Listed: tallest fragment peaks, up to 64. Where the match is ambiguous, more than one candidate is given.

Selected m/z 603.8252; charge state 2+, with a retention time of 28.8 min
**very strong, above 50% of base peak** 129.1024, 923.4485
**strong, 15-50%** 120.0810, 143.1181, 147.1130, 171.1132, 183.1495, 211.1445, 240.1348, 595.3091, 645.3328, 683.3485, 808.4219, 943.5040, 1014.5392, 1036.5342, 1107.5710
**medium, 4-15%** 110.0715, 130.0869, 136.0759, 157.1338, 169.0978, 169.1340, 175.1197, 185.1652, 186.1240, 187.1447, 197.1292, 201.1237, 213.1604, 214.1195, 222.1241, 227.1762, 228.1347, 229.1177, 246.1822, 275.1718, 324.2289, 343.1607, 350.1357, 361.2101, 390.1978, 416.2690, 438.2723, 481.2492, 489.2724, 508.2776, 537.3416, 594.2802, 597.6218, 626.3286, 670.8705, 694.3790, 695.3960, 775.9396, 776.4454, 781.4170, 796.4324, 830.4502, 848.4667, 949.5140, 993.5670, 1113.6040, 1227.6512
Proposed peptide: VALDNVSFDVK
Certainty: 0.99
Also possible: -
PTMs: none; Calculated mass: 1205.6292 Da; Error: +5.5 ppm; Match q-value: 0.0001; Source protein: ATP/GTP-binding site motif A (P-loop):ABC transporter:AAA ATPase (MMP1630, Q6LWS6); Residues the ladder does not order: none
Fragment ions: imm. F at 120.08, y1-H2O at 129.10, y1-NH3 at 130.09, a2 at 143.12, y1 at 147.11, b2 at 171.11, y2 at 246.18, LDN internal at 343.16, SFD internal at 350.14, y3 at 361.21, y4 at 508.28, y5 at 595.31, y6 at 694.38, y7 at 808.42, y8 at 923.45, y9 at 1036.53, y10 at 1107.57

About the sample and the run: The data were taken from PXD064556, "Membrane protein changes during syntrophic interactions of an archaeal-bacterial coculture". Species listed for the study: Nitratidesulfovibrio vulgaris str. Hildenborough and Methanococcus maripaludis S2. Sample details: treatment: monoculture; material: whole cells; medium: CCMA medium, anaerobic, 37 °C; time: stationary phase. The protease used was trypsin. Instrument used: Orbitrap Exploris 480. Fragmentation used: HCD.